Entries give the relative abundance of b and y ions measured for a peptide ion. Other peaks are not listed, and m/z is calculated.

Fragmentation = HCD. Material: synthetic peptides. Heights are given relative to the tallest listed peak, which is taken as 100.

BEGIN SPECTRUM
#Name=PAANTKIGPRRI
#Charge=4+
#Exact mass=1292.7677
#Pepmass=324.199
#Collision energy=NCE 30
169.097 21 (b2)
240.134 19 (b3)
271.182 4 (y4²⁺)
288.203 4 (y2)
299.693 97 (y5²⁺)
314.207 4 (y8³⁺)
352.221 13 (y9³⁺)
354.177 11 (b4)
356.235 99 (y6²⁺)
375.900 19 (y10³⁺)
388.232 2 (b11³⁺)
399.579 11 (y11³⁺)
420.282 43 (y7²⁺)
455.225 1 (b5)
470.806 69 (y8²⁺)
527.828 100 (y9²⁺)
563.346 42 (y10²⁺)
598.378 6 (y5)
711.462 3 (y6)
END SPECTRUM

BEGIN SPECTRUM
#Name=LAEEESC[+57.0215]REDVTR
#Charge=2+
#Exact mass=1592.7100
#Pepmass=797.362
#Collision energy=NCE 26
175.119 30 (y1)
185.128 9 (b2)
276.167 8 (y2)
314.171 6 (b3)
375.235 100 (y3)
443.214 6 (b4)
468.222 3 (y7²⁺)
490.262 13 (y4)
511.738 29 (y8²⁺)
576.259 29 (y9²⁺)
610.248 4 (b10²⁺)
619.305 6 (y5)
640.780 47 (y10²⁺)
705.302 7 (y11²⁺)
710.306 3 (b12²⁺)
740.820 6 (y12²⁺)
975.420 2 (b8)
1104.463 8 (b9)
1219.490 61 (b10)
1318.558 6 (b11)
1419.606 10 (b12)
END SPECTRUM

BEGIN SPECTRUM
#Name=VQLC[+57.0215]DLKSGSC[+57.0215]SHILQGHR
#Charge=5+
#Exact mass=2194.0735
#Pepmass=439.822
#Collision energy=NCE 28
175.119 20 (y1)
228.134 26 (b2)
305.675 3 (y5²⁺)
312.178 6 (y2)
341.218 3 (b3)
362.217 5 (y6²⁺)
369.199 30 (y3)
398.865 3 (y10³⁺)
430.746 10 (y7²⁺)
446.883 5 (y12³⁺)
474.262 10 (y8²⁺)
489.581 24 (y13³⁺)
497.258 34 (y4)
527.276 20 (y14³⁺)
554.277 13 (y9²⁺)
565.618 35 (y15³⁺)
566.948 1 (b15³⁺)
597.793 15 (y10²⁺)
610.342 61 (y5)
618.961 100 (y16³⁺)
626.304 33 (y11²⁺)
656.656 6 (y17³⁺)
669.820 91 (y12²⁺)
723.426 23 (y6)
733.868 23 (y13²⁺)
790.410 6 (y14²⁺)
847.923 2 (y15²⁺)
860.485 5 (y7)
947.517 4 (y8)
END SPECTRUM

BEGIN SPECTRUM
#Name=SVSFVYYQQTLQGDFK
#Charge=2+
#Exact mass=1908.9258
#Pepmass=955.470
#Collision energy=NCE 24
147.113 8 (y1)
187.108 25 (b2)
274.140 19 (b3)
294.181 26 (y2)
409.208 8 (y3)
421.208 32 (b4)
466.230 46 (y4)
520.277 30 (b5)
532.772 1 (y9²⁺)
594.288 32 (y5)
614.304 4 (y10²⁺)
683.340 10 (b6)
695.836 8 (y11²⁺)
707.372 21 (y6)
745.370 5 (y12²⁺)
808.420 31 (y7)
818.904 4 (y13²⁺)
846.403 5 (b7)
862.420 5 (y14²⁺)
936.479 32 (y8)
974.462 4 (b8)
1064.537 42 (y9)
1102.520 4 (b9)
1203.568 2 (b10)
1227.600 68 (y10)
1316.652 2 (b11)
1390.664 100 (y11)
1444.711 2 (b12)
1489.732 23 (y12)
1616.759 1 (b14)
1636.801 3 (y13)
1723.833 5 (y14)
END SPECTRUM

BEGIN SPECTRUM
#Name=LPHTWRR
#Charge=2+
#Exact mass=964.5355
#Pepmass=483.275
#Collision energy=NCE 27
175.119 43 (y1)
378.207 100 (y5²⁺)
426.733 71 (y6²⁺)
791.431 29 (b6)
END SPECTRUM

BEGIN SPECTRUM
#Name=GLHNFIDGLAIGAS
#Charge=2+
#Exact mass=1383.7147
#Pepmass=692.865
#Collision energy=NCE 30
106.050 12 (y1)
171.113 16 (b2)
177.087 17 (y2)
234.108 13 (y3)
308.172 6 (b3)
347.193 22 (y4)
418.230 5 (y5)
422.215 7 (b4)
427.711 6 (b8²⁺)
484.253 23 (b9²⁺)
519.772 29 (b10²⁺)
569.283 12 (b5)
576.314 4 (b11²⁺)
588.335 7 (y7)
604.825 5 (b12²⁺)
640.343 1 (b13²⁺)
664.354 2 (y13²⁺)
682.367 14 (b6)
797.394 11 (b7)
854.416 25 (b8)
967.500 37 (b9)
1038.537 100 (b10)
1151.621 18 (b11)
1208.642 8 (b12)
END SPECTRUM